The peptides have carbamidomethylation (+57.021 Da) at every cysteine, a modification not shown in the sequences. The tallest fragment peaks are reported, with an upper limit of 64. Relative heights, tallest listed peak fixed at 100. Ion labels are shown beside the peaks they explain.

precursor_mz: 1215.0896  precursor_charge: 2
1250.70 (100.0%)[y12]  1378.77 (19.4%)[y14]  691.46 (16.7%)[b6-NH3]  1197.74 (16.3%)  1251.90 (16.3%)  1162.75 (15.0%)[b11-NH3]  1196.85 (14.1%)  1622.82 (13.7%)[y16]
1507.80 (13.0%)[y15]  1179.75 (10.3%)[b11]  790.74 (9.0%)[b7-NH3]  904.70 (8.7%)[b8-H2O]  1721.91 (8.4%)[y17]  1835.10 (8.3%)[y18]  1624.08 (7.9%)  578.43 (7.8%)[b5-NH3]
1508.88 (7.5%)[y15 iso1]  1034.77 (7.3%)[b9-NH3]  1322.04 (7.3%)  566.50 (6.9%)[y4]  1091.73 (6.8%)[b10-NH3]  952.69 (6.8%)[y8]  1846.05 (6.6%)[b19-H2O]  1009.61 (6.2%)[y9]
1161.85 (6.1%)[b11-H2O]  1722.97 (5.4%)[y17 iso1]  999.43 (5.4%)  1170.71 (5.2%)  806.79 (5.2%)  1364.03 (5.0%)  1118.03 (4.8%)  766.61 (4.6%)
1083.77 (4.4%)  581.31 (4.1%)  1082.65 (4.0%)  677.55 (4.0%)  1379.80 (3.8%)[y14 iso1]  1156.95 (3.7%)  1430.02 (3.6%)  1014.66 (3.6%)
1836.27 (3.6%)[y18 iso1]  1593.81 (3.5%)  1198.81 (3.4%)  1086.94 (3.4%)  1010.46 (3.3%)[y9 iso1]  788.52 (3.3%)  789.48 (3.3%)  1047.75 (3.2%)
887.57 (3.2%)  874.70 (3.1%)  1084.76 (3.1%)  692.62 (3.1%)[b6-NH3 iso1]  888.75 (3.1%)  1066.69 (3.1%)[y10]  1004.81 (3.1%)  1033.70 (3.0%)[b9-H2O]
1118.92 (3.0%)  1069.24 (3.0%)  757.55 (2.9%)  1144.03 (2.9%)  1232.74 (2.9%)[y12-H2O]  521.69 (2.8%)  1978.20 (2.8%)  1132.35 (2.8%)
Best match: QPQLQIVDEGAPSGGPSSDMFLR - 99%
PTMs: none
Chemical formula: C104H165N29O36S
Precursor error: -1.9 ppm
Intensity explained: 64%
Backbone bonds with an ion: 10 of 22
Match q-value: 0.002
Measured neutral mass: 2428.165 Da
Order not shown by the fragments: Q1-Q5, G10-A11, P12-S13, P16-D19, M20-R23

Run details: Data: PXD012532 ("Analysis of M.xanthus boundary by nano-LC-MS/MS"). The analysed material came from Myxococcus xanthus DK 1622. Conditions of this sample: strain: DK1622; material: colony cells from interaction zone; medium: CTT agar (1.5%); pairing: wild type with wild type (non-boundary); genotype: wild type. Peptides were produced with trypsin as the protease. Instrument and fragmentation method: LTQ Orbitrap Velos, CID. Expect fragment mass errors of up to 0.5 m/z.